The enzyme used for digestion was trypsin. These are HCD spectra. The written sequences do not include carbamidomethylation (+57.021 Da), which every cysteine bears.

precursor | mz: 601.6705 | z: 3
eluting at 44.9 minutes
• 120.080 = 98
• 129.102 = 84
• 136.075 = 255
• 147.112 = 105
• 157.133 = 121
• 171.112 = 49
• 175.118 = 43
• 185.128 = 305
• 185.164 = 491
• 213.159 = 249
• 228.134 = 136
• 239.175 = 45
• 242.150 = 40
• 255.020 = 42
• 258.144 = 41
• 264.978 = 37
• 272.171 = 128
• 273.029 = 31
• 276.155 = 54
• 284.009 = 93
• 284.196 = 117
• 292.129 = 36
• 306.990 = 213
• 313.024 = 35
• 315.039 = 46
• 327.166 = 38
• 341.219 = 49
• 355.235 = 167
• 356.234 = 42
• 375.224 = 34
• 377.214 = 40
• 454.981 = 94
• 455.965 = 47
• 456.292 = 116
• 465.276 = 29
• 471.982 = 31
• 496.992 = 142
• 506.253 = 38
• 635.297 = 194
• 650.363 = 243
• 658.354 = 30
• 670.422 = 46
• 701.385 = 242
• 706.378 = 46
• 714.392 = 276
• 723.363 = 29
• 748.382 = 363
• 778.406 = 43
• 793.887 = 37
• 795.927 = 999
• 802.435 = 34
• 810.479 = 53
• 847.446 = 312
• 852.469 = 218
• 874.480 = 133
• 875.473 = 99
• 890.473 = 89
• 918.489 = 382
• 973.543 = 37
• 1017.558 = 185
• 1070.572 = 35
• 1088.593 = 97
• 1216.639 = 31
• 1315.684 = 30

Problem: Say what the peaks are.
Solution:
y1+ +K 147.112
y2+ +E 276.155
y3+ +V 375.224
y6+ +PTQ 701.385
y7+ +T 802.435
y11++ 650.363
y12++ +Q 714.392
y13++ +Y 795.927
y14++ +L 852.469
b2+ +VL 213.159
y1-H2O+ 129.102
y2-H2O+ 258.144
b12-NH3++ 706.378
a2+ 185.164
internal QV 228.134
internal QL 242.150
internal YQ 292.129
internal PTQ 327.166
immonium Y 136.075

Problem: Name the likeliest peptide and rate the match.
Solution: VLYQLDRITPTQVEK [near certain, 99%]

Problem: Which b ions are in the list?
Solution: b2.

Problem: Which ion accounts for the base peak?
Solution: Peak m/z 795.927 -> y13++: the last 13 residues (YQLDRITPTQVEK), charge 2+.

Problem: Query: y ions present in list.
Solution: y1, y2, y3, y6, y7, y11, y12, y13 and y14.

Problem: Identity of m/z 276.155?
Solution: For m/z 276.155, the assignment is y2+: the last 2 residues (EK), charge 1+.